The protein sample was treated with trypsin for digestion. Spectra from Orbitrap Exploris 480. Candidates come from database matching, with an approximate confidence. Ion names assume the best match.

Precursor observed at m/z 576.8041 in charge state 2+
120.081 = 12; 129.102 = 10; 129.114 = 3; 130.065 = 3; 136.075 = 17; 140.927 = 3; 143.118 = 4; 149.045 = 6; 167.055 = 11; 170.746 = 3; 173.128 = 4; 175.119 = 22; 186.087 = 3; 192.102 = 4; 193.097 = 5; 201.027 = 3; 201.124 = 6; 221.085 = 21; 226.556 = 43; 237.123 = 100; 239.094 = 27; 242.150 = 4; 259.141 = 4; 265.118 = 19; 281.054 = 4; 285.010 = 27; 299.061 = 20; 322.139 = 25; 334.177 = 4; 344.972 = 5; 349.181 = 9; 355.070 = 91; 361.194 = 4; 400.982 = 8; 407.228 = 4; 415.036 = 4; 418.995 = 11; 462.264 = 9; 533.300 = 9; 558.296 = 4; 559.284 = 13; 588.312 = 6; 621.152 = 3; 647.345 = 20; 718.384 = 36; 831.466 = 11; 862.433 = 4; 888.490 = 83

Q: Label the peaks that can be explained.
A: 175.119 [y1], 349.181 [y3], 462.264 [y4], 533.300 [y5], 647.345 [y6], 718.384 [y7], 831.466 [y8], 888.490 [y9], 265.118 [b2], 322.139 [b3], 407.228 [y8-H2O++], 237.123 [a2], 173.128 [internal IS-CO], 186.087 [internal AN], 201.124 [internal IS], 242.150 [internal GLA], 334.177 [internal YGL], 129.114 [immonium R], 136.075 [immonium Y]

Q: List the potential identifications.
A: TYGLANAISSR [firm, 99%]